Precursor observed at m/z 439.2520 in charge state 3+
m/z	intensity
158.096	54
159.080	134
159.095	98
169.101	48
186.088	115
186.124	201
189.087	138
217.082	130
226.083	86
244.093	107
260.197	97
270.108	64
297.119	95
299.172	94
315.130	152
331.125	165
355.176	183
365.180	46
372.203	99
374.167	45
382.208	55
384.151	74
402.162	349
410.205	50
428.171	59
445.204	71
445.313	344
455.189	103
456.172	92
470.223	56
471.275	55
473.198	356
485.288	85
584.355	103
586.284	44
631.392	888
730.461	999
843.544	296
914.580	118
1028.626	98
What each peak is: [(260.197, "y2"), (445.313, "y3"), (631.392, "y4"), (730.461, "y5"), (843.544, "y6"), (914.580, "y7"), (1028.626, "y8"), (402.162, "b4"), (473.198, "b5"), (586.284, "b6"), (270.108, "b3-H2O"), (384.151, "b4-H2O"), (455.189, "b5-H2O"), (456.172, "b5-NH3"), (374.167, "a4"), (445.204, "a5"), (186.088, "int. NA"), (189.087, "int. SE-CO"), (217.082, "int. SE"), (226.083, "int. EN-H2O"), (244.093, "int. EN"), (297.119, "int. ENA-H2O"), (299.172, "int. NAI"), (315.130, "int. ENA"), (331.125, "int. SEN"), (372.203, "int. WK[Carbamidomethyl]"), (485.288, "int. WK[Carbamidomethyl]I"), (584.355, "int. IVWK[Carbamidomethyl]")]
Assignment: ASENAIVWK[Carbamidomethyl]IK
ID confidence: very likely
Mods: carbamidomethylation on K9 | Chemical formula: C60H98N16O17 | Precursor mass error: +3.5 ppm | Explained intensity: 84% | Cleavages seen: 7 of 10 | Protein match: AP-2 complex subunit mu (Ap2m1, P84092) | Stretches of unproven order: A1-E3, I10-K11

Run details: Origin (species): Rattus rattus. Conditions of this sample: treatment: vehicle (DMSO). The enzyme used for digestion was trypsin. MS2 spectra: HCD, acquired on LTQ Orbitrap Elite.